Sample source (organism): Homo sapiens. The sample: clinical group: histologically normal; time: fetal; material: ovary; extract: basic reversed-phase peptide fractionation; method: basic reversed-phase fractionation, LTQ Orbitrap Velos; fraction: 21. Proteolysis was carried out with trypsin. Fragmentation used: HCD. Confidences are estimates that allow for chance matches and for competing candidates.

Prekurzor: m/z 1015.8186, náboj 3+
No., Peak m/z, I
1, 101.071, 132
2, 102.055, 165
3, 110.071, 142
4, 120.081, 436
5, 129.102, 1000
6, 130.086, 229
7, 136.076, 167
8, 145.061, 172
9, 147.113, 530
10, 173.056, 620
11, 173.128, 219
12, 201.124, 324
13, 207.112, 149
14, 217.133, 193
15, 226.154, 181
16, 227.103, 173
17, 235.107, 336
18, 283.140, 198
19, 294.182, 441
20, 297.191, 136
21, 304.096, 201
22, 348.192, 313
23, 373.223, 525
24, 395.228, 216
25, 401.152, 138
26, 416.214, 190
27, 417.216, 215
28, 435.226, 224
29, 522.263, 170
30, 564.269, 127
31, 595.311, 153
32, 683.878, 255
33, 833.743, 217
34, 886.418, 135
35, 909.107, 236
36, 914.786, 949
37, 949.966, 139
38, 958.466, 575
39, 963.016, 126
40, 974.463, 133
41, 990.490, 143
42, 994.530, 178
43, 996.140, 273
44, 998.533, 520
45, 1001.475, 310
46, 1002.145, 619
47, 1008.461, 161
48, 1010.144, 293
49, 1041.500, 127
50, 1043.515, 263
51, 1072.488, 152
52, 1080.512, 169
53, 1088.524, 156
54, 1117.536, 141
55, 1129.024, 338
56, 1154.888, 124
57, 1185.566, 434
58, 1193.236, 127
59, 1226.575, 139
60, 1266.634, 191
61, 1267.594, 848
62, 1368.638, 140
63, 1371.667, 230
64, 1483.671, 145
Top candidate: [+43.0058]-EMPFKINQEEQRPVQMMYQEATFK
Confidence: 0.90
Calculated mass: 3044.4194 Da; Mass error: +4.8 ppm; Share of listed intensity explained: 47%; Bonds covered: 10 of 23; Protein: Serpin B9 (SERPINB9, P50453); Residues: 182-205; Neutral mass: 3044.434 Da; Order taken from the database: F4-K5, N7-M17, Y18-Q19, E20-A21
Annotation:
m/z 147.113: y1 +K
m/z 294.182: y2 +F
m/z 395.228: y3 +T
m/z 595.311: y5 +EA
m/z 886.418: y7 +YQ
m/z 1129.024: y18++
m/z 1185.566: y19++ +I
m/z 1371.667: y22++ +PFK
m/z 914.786: y22+++
m/z 958.466: y23+++ +M
m/z 173.056: b1 +[+43.0058]-E
m/z 304.096: b2 +M
m/z 401.152: b3 +P
m/z 1080.512: b17++
m/z 129.102: y1-H2O
m/z 130.086: y1-NH3
m/z 145.061: a1
m/z 1010.144: prec-NH3+++
m/z 373.223: PFK internal
m/z 101.071: immonium Q
m/z 102.055: immonium E
m/z 120.081: immonium F
m/z 136.076: immonium Y